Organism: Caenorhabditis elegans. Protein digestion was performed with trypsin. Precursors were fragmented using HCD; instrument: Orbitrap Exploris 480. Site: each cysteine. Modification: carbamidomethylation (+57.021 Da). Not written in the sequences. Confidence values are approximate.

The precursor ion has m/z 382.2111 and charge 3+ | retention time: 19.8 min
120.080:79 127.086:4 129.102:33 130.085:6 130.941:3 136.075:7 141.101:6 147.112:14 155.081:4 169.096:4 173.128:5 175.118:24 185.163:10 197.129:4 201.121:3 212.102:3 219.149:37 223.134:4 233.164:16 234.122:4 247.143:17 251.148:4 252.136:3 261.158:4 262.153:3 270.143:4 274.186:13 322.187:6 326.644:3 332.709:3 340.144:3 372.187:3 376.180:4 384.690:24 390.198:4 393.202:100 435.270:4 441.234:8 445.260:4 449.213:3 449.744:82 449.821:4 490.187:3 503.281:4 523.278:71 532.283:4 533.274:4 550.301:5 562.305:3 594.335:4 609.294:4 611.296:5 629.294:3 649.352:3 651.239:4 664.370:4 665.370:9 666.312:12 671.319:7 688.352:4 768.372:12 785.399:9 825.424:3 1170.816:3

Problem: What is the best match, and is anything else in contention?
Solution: VFLPNENRR (very high, 99%)

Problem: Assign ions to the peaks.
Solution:
| m/z | ion |
|---|---|
| 175.118 | y1 |
| 445.260 | y3 |
| 223.134 | y3^2 |
| 785.399 | y6 |
| 393.202 | y6^2 |
| 449.744 | y7^2 |
| 523.278 | y8^2 |
| 247.143 | b2 |
| 671.319 | y5-17 |
| 768.372 | y6-17 |
| 384.690 | y6-17^2 |
| 441.234 | y7-17^2 |
| 219.149 | a2 |
| 212.102 | int PN |
| 233.164 | int FL-28 |
| 261.158 | int FL |
| 120.080 | immonium F |

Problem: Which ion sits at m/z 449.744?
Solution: The peak at m/z 449.744 is assigned to y7^2, which represents the last 7 residues (LPNENRR), charge 2+.